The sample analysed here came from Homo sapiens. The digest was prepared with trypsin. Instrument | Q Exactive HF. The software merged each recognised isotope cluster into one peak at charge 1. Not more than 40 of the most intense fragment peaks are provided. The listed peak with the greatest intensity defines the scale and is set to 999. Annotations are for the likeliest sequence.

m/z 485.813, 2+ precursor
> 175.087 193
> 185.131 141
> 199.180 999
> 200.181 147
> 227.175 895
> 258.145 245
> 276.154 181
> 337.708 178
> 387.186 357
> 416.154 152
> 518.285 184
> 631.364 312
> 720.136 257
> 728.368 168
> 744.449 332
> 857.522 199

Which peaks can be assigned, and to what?
276.154 → y2+
518.285 → y4+
631.364 → y5+
744.449 → y6+
857.522 → y7+
227.175 → b2+
258.145 → y2-H2O+
387.186 → y3-H2O+
199.180 → a2+

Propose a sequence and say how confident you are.
- ILLLLEEK: secure

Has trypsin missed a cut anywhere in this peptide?
No, none.

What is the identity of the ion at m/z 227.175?
You are looking at b2+ at m/z 227.175, which corresponds to the first 2 residues (IL), charge 1+.

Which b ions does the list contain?
b2.

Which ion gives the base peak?
The annotation at m/z 199.180 is a2+, which stands for the first 2 residues (IL), charge 1+, minus CO.